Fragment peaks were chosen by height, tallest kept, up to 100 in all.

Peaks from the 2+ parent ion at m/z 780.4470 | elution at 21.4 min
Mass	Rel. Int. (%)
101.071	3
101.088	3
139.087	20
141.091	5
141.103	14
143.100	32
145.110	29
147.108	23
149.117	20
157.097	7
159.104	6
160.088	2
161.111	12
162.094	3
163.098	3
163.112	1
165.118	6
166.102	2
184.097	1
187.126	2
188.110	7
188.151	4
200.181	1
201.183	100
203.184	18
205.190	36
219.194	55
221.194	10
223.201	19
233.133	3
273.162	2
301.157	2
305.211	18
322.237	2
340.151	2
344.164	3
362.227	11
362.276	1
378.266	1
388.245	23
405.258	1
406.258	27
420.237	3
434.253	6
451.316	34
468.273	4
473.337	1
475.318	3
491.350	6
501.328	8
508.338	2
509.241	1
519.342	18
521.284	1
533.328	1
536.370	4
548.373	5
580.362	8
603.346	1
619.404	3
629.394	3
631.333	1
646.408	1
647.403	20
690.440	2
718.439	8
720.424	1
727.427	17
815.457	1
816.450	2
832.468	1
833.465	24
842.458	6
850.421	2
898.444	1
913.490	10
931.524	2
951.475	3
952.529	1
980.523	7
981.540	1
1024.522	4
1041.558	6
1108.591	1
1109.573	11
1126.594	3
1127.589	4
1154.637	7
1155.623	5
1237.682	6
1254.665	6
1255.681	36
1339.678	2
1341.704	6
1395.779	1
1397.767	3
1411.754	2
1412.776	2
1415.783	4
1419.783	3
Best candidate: (itraq8)-TLQADFEK(itraq8)
Estimated confidence: 0.99
Modified residues: an iTRAQ 8-plex tag on the N-terminus and an iTRAQ 8-plex tag on K8; Molecular formula: C56[13C]14H114N16[15N]2O21; Calculated mass: 1558.8816 Da; Precursor error: -1.4 ppm; Explained intensity: 29%; Bond coverage: 7 of 7; Source protein: Acyl-CoA binding domain containing 7 (A0A3Q1FUJ5); Protein positions: 2-9; Measured neutral mass: 1558.879 Da
Annotation: 451.316 y1, 406.258 b1, 833.465 b5, 647.403 b3, 519.342 b2, 305.211 cleaved tag, 727.427 y3, 1109.573 b7, 913.490 y5, 718.439 b4, 580.362 y2, 501.328 b2-H2O, 1154.637 y7, 980.523 b6, 1041.558 y6, 842.458 y4, 491.350 a2, 1024.522 y6-NH3, 629.394 b3-H2O, 101.071 immonium Q, 619.404 a3, 690.440 a4, 816.450 b5-NH3, 815.457 b5-H2O, 521.284 y6^2, 378.266 a1

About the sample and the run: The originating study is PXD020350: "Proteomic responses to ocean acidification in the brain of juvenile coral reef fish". The sample under study is from Acanthochromis polyacanthus. The peptides come from proteins digested with trypsin. Note that the instrument was Q Exactive HF.